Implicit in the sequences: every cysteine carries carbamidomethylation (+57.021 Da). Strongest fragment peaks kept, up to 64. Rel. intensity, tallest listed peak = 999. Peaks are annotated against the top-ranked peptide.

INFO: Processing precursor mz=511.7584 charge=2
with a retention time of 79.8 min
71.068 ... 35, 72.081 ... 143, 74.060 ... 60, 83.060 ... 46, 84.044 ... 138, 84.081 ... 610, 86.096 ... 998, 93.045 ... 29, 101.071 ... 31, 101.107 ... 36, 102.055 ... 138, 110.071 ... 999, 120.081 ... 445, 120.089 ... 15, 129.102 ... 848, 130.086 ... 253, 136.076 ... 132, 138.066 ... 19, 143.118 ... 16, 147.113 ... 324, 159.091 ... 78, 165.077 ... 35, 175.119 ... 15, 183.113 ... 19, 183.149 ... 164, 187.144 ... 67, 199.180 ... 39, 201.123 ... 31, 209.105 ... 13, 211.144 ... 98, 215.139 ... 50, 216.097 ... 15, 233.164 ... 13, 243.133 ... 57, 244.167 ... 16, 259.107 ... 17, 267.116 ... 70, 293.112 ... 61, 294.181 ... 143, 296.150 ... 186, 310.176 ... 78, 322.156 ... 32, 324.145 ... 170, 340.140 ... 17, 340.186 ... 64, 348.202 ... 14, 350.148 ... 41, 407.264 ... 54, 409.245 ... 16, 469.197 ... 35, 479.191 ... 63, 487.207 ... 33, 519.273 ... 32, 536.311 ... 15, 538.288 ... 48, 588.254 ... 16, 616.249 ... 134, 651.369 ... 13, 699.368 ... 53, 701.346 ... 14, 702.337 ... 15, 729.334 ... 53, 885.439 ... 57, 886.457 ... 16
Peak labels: immonium E-H2O at 84.04; immonium K-NH3 at 84.08; immonium L/I at 86.10; immonium K at 101.11; immonium E at 102.06; immonium H at 110.07; immonium F at 120.08; y1-H2O at 129.10; y1-NH3 at 130.09; immonium Y at 136.08; y1 at 147.11; immonium W at 159.09; int EL-CO at 215.14; int EL at 243.13; int YE at 293.11; y2 at 294.18; a2 at 296.15; int WY-CO at 322.16; b2 at 324.15; int WY at 350.15; y3 at 407.26; b3-H2O at 469.20; int WYE at 479.19; b3 at 487.21; y4 at 536.31; a4 at 588.25; b4 at 616.25; y5 at 699.37; b5 at 729.33
First choice: HWYELFK
Posterior probability: 99%
PTMs: none
Elemental formula: C52H67N11O11
Calculated mass: 1021.5022 Da
Precursor mass error: +0.1 ppm
Bonds covered: 5 of 6
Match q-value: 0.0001
Observed mass: 1021.502 Da
Residues the ladder does not order: H1-W2

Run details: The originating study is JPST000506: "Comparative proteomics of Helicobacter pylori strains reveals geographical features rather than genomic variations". Recorded for this sample: organism: Helicobacter pylori. The peptides result from digestion with trypsin.